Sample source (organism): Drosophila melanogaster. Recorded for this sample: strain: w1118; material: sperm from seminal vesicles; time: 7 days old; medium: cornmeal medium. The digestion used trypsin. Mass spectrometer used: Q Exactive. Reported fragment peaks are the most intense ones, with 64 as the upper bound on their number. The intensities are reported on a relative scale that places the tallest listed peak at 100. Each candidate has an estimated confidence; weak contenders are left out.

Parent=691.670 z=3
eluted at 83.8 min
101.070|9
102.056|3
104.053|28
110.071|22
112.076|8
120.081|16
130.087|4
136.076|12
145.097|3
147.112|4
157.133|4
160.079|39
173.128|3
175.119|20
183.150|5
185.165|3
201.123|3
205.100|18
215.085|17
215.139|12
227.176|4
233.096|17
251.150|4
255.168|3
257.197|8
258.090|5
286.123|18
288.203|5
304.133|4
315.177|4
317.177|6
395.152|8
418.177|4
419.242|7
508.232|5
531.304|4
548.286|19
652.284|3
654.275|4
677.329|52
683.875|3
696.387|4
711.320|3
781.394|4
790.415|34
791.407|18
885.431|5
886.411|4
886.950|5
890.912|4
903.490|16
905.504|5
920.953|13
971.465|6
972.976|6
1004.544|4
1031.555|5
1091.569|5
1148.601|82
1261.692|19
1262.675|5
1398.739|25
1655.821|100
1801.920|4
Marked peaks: 175.119 = y1+ +R; 288.203 = y2+ +I; 419.242 = y3+ +M; 548.286 = y4+ +E; 677.329 = y5+ +E; 790.415 = y6+ +L; 903.490 = y7+ +L; 1004.544 = y8+ +T; 1091.569 = y9+ +S; 1148.601 = y10+ +G; 1261.692 = y11+ +L; 1398.739 = y12+ +H; 1655.821 = y14+ +PC[+57.0215]; 885.431 = y15++ +N; 920.953 = y16++ +A; 971.465 = y17++ +T; 233.096 = b2+ +MT; 304.133 = b3+ +A; 418.177 = b4+ +N; 215.085 = b2-H2O+; 286.123 = b3-H2O+; 205.100 = a2+; 215.139 = internal TL; 227.176 = internal LL; 251.150 = internal HL; 258.090 = internal PC[+57.0215]; 395.152 = internal PC[+57.0215]H; 508.232 = internal PC[+57.0215]HL; 652.284 = internal PC[+57.0215]HLGS; 102.056 = imm E; 104.053 = imm M; 110.071 = imm H
Top candidate: MTANPC[+57.0215]HLGSTLLEEMIR, 99%
Modified residues: carbamidomethylation on C6
Calculated mass: 2071.9853 Da
Cleavages seen: 16 of 17